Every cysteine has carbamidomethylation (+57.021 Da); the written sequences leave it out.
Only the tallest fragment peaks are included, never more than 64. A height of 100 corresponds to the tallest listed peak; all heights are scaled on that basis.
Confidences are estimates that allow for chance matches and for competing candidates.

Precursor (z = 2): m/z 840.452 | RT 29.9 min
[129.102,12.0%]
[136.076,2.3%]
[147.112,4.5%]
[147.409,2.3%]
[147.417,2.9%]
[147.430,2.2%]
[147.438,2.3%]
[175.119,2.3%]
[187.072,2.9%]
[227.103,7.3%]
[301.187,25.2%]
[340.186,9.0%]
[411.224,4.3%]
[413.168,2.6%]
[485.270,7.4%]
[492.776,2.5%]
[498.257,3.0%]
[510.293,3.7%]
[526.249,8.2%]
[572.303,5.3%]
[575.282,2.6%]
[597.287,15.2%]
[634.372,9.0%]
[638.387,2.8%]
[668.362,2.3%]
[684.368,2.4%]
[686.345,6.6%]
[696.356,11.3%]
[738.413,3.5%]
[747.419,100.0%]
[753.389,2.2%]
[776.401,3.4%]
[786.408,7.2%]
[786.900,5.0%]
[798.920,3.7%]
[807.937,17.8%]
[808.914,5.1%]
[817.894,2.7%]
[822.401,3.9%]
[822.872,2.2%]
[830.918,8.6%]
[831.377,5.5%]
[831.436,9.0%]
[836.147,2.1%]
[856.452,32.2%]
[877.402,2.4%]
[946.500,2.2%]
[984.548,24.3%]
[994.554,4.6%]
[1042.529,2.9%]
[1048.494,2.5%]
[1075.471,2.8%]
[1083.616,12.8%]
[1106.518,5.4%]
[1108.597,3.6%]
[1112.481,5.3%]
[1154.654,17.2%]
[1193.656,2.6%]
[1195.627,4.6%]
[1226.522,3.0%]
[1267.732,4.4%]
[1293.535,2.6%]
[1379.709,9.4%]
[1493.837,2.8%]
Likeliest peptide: GEPELAVKGLNSPSPGK
Probability: 99%
Mods: none | Elemental formula: C73H122N20O25 | Theoretical neutral mass: 1678.8890 Da | Intensity explained: 74% | Bonds covered: 11 of 16
Identified fragments: [(129.102, "y1-H2O"), (147.112, "y1"), (187.072, "b2"), (227.103, "int. EP"), (301.187, "y3"), (340.186, "int. PEL"), (411.224, "int. PELA"), (413.168, "b4"), (485.270, "y5"), (492.776, "y10++"), (498.257, "a5"), (510.293, "int. PELAV"), (526.249, "b5"), (572.303, "y6"), (597.287, "b6"), (634.372, "y13++"), (638.387, "int. PELAVK"), (668.362, "a7"), (686.345, "y7"), (696.356, "b7"), (738.413, "y15-H2O++"), (747.419, "y15++"), (856.452, "y9"), (984.548, "y10"), (994.554, "b10"), (1083.616, "y11"), (1108.597, "b11"), (1154.654, "y12"), (1195.627, "b12"), (1267.732, "y13"), (1379.709, "b14"), (1493.837, "y15")]

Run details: Recorded for this sample: run type: standard. The experiment used HCD for fragmentation. The sample consists of synthetic peptides.